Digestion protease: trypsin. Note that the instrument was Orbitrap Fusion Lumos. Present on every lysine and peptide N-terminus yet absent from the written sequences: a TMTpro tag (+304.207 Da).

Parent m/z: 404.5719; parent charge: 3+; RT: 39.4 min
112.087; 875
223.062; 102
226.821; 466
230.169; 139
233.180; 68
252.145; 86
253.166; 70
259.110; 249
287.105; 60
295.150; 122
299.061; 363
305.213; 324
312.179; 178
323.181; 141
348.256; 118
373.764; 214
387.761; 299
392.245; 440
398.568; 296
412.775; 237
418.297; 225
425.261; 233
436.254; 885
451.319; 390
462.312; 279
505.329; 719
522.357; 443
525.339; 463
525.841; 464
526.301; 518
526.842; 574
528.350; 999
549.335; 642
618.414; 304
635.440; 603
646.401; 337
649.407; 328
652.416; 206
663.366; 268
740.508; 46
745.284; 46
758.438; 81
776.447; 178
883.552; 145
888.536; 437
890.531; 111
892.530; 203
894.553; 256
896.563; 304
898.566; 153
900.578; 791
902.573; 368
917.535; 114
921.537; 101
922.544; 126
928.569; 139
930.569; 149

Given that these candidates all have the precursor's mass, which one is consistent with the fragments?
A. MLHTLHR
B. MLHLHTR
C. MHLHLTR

Answer: A
b and y ions matched in the spectrum: 7 for A, 5 for B and 3 for C.

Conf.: 0.98
What each peak is:
312.179: y2
425.261: y3
526.301: y4
663.366: y5
776.447: y6
436.254: b1
549.335: b2
295.150: y2-NH3
323.181: y5-H2O++
758.438: y6-H2O
398.568: prec-H2O+++
112.087: R-NH3 immonium
305.213: intact tag